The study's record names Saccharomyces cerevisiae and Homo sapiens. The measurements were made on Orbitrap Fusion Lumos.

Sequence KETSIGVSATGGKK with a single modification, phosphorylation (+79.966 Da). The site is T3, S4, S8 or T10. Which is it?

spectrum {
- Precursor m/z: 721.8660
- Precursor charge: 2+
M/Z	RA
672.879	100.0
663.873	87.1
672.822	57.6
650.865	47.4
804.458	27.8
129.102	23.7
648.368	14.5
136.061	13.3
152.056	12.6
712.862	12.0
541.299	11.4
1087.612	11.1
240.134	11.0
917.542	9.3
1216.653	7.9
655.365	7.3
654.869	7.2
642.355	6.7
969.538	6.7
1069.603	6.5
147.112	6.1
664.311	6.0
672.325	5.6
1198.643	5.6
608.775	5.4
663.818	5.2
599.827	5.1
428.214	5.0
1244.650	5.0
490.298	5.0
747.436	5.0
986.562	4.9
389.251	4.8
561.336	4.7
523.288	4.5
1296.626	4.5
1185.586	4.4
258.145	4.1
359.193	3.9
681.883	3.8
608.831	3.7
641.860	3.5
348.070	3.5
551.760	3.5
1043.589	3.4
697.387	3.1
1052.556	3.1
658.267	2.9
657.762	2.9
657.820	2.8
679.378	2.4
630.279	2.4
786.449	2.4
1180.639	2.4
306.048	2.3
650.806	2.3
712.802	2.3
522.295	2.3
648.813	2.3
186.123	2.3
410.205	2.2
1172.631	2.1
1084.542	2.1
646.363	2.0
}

Answer: S4 (KETS(ph)IGVSATGGKK). Ion(s) b3+ at 359.193 and y11+ at 1084.542: match for S4, no match for T3. For y7+ at 648.368, y9+ at 804.458 and y10+ at 917.542, S4 gives a match and placement on S8 gives none. The signal assigned to y7+ at 648.368, y9+ at 804.458 and y10+ at 917.542 is compatible with S4 and not with T10.

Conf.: high, 99%
Marked peaks: p-H3PO4++ 672.879; y9+ 804.458; y1-H2O+ 129.102; y7+ 648.368; p-H2O++ 712.862; b5-H3PO4+ 541.299; y12-H3PO4+ 1087.612; b2-H2O+ 240.134; y10+ 917.542; y13-H3PO4+ 1216.653; y1+ 147.112; b13-H3PO4+ 1198.643; b13-H3PO4++ 599.827; b4-H3PO4+ 428.214; y5+ 490.298; y8+ 747.436; y11-H3PO4+ 986.562; y4+ 389.251; y6+ 561.336; b13+ 1296.626; y12+ 1185.586; b2+ 258.145; b3+ 359.193; y13-H3PO4++ 608.831; b7-H3PO4+ 697.387; y13++ 657.820; y9-H2O+ 786.449; b13++ 648.813; int(GK) 186.123; y11+ 1084.542